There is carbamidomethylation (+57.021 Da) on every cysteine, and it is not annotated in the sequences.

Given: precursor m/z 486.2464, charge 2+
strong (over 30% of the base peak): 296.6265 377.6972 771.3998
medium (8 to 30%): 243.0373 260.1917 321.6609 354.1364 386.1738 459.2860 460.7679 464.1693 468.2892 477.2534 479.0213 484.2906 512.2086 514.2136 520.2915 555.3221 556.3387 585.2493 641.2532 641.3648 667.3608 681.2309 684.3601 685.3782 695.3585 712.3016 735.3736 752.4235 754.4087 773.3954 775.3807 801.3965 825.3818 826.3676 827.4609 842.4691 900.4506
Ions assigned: 260.1917 -> y2, 468.2892 -> y4, 555.3221 -> y5, 684.3601 -> y6, 771.3998 -> y7, 900.4506 -> y8, 641.2532 -> b6, 712.3016 -> b7, 825.3818 -> b8, 377.6972 -> y7-NH3++
Candidates:
1) AESESHAIK, probability 99%
Chemical formula: C40H66N12O16 | Precursor mass error: +6.5 ppm | Intensity explained: 33% | Backbone bonds with an ion: 8 of 8 | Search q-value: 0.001 | From protein: Band 7 domain-containing protein (NEF87_004764, A0ABY6I1A3) | Residues: 291-299 | Protein's organism: Candidatus Lokiarchaeum | Precursor neutral mass: 970.478 Da

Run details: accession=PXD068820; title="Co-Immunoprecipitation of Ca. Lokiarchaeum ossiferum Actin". Sample species: Candidatus Lokiarchaeum ossiferum. Sample conditions: material: formaldehyde-crosslinked cell lysate; treatment: IgG beads (control); extract: immunoprecipitation, on-bead digest. For digestion, trypsin was used. Run on timsTOF HT.